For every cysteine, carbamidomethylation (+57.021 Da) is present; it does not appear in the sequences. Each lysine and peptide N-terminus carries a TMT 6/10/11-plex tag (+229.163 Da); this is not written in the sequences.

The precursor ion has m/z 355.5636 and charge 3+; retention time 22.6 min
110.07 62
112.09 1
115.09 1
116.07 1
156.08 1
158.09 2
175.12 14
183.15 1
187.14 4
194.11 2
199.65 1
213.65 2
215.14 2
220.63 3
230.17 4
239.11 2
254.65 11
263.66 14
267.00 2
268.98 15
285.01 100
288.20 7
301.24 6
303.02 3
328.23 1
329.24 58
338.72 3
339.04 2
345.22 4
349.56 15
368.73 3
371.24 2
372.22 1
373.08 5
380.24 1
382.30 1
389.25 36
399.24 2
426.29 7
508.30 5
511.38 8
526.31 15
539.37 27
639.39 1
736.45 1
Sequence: VPLHTLR [0.99]
PTMs: only the fixed ones; Precursor mass error: -1.4 ppm; Observed mass: 1063.669 Da; Order not fixed by the main ion series: none
Matched peaks:
110.07,imm(H)
112.09,imm(R-NH3)
158.09,y1-NH3
175.12,y1
187.14,int. TL-CO
215.14,int. TL
230.17,tag ion
239.11,int. HT
254.65,y4-H2O++
263.66,y4++
288.20,y2
301.24,a1
329.24,b1
338.72,b4++
349.56,precursor-H2O+++
368.73,y6++
371.24,y3-H2O
372.22,y3-NH3
380.24,b5-H2O++
389.25,y3
426.29,b2
508.30,y4-H2O
511.38,a3
526.31,y4
539.37,b3
639.39,y5
736.45,y6

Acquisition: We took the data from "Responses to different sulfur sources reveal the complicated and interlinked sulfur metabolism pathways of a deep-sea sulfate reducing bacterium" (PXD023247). The sample material stems from Oceanidesulfovibrio marinus. Recorded for this sample: run type: fraction series; strain: CS1; material: cells. The proteins had been digested by trypsin. Fragmentation was carried out by HCD, with Q Exactive Plus as the instrument.